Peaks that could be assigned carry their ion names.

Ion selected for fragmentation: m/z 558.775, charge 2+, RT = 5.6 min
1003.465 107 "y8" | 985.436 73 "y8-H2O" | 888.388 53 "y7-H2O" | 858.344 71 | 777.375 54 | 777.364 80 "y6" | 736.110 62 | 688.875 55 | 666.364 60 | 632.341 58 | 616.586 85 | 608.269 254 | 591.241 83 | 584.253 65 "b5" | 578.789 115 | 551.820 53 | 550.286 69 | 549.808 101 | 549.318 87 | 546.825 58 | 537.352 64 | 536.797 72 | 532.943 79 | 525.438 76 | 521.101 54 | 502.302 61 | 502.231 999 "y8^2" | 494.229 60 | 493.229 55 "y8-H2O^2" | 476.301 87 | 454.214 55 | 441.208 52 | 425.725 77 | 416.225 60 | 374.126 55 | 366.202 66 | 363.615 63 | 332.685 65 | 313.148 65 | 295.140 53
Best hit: LPEDEEEKK (90%)
Theoretical neutral mass: 1115.5346 Da
Matched intensity: 37%
Backbone bonds with an ion: 3 of 8
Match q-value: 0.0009
Order not fixed by the main ion series: P2-E3, D4-E5, E6-K9

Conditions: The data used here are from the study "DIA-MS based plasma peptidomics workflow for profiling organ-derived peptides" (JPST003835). The sample was taken from Mus musculus. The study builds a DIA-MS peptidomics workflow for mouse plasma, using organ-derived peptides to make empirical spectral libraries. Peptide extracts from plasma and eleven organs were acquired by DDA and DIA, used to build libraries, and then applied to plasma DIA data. The sample: material: kidney; extract: endogenous peptide extract. Proteolytic digestion was not part of the sample preparation. Acquisition was done on timsTOF HT.